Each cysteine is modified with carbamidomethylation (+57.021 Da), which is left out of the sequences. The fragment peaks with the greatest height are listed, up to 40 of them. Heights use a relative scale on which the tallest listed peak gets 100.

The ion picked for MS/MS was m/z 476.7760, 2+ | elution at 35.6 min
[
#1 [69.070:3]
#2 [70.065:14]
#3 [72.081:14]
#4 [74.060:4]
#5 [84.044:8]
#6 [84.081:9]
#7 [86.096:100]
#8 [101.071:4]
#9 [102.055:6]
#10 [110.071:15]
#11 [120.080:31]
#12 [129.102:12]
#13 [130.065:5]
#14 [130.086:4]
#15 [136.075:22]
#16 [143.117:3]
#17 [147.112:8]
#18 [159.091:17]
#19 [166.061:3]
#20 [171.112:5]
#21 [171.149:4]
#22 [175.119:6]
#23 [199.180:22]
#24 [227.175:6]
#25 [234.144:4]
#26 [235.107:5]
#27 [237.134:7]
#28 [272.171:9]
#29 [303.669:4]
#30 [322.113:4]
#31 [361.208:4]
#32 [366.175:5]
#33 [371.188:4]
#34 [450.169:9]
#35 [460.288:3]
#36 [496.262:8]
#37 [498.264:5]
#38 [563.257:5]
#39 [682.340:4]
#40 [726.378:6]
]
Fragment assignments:
- imm. V, 72.081
- imm. E-H2O, 84.044
- imm. K-NH3, 84.081
- imm. L/I, 86.096
- imm. E, 102.055
- imm. H, 110.071
- y1-H2O, 129.102
- y1-NH3, 130.086
- y1, 147.112
- a2, 199.180
- b2, 227.175
- internal VH, 237.134
- y3, 361.208
- internal EVH, 366.175
- y4, 498.264
- y6, 726.378
Peptide candidates: {"ILEVHVDK": "high"}
Elemental formula: C43H73N11O13
Calculated monoisotopic mass: 951.5389 Da
Error: -1.6 ppm
Bonds covered: 4 of 7
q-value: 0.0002
Protein's organism: Homo sapiens
Precursor neutral mass: 951.537 Da
Order taken from the database: E3-V4, V6-D7

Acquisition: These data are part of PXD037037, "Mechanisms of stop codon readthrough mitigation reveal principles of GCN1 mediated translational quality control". Species listed for the study: Caenorhabditis elegans and Homo sapiens. Cleavage enzyme: trypsin. Acquisition: HCD on Q Exactive HF.